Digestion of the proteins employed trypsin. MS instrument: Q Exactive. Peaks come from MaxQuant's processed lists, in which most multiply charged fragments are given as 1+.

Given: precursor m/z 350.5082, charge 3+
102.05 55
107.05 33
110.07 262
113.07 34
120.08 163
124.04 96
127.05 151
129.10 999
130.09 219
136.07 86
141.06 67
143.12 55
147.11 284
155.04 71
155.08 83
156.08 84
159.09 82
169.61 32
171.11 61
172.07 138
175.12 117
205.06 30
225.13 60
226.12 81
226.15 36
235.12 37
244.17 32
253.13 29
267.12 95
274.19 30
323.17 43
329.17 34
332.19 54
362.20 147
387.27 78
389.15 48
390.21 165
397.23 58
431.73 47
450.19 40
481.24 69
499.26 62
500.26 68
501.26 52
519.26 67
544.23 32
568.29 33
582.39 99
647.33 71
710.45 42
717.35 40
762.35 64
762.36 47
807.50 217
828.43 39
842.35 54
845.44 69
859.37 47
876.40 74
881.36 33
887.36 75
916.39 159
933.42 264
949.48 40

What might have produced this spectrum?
{"GM(ox)KPTEGWK": "very strong, 99%"}

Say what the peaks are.
y1-H2O at 129.10; y1 at 147.11; y1-NH3 at 130.09; y3 at 390.21; imm(W) at 159.09; y7 at 845.44; y4 at 519.26; b2-CH4SO at 141.06; imm(E) at 102.05; y6 at 717.35; y7-NH3 at 828.43; parent-CH4SO+++ at 329.17; b2 at 205.06

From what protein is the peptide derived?
Phostensin (PPP1R18, Q6NYC8), residues 325 to 333.

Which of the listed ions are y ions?
y1, y3, y4, y6 and y7.